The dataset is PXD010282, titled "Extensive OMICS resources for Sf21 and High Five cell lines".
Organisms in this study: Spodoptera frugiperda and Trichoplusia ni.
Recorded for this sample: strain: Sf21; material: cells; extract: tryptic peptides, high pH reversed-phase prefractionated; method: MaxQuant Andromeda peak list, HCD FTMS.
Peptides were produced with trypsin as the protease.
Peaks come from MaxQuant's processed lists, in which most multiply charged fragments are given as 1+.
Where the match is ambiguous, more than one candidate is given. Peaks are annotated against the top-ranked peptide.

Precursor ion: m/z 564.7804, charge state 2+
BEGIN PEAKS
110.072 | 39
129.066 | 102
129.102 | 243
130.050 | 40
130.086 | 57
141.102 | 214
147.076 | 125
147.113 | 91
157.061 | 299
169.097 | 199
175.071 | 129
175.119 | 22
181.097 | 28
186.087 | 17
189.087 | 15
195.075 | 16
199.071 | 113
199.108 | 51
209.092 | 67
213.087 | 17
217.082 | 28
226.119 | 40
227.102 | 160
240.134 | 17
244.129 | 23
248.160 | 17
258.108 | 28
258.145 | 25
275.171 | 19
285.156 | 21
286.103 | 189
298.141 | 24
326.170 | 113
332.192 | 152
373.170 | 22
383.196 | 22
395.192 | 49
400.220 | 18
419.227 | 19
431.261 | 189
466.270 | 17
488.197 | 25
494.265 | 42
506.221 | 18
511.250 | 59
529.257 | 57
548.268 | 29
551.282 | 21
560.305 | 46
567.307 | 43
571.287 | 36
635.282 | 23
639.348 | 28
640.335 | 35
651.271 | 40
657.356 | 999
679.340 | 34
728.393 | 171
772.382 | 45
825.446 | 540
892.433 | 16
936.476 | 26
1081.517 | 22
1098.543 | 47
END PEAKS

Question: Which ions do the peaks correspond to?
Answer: 147.113 y1+ +K, 275.171 y2+ +Q, 332.192 y3+ +G, 431.261 y4+ +V, 560.305 y5+ +E, 657.356 y6+ +P, 728.393 y7+ +A, 825.446 y8+ +P, 175.071 b2+ +SS, 129.102 y1-H2O+, 130.086 y1-NH3+, 258.145 y2-NH3+, 639.348 y6-H2O+, 640.335 y6-NH3+, 936.476 y9-H2O+, 157.061 b2-H2O+, 286.103 b3-H2O+, 147.076 a2+, 141.102 internal PA-CO, 169.097 internal PA, 186.087 internal GQ, 189.087 internal SE-CO, 199.071 internal SE-H2O, 199.108 internal EP-CO, 209.092 internal EP-H2O, 217.082 internal SE, 227.102 internal EP, 285.156 internal VGQ, 298.141 internal EPA, 326.170 internal PEV, 395.192 internal EPAP, 494.265 internal PAPEV, 511.250 internal PEVGQ, 551.282 internal PAPEVG

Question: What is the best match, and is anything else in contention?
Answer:
  SSEPAPEVGQK [confident, 99%]

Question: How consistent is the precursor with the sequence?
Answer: Theoretical m/z = 564.7802, thus error = +0.3 ppm.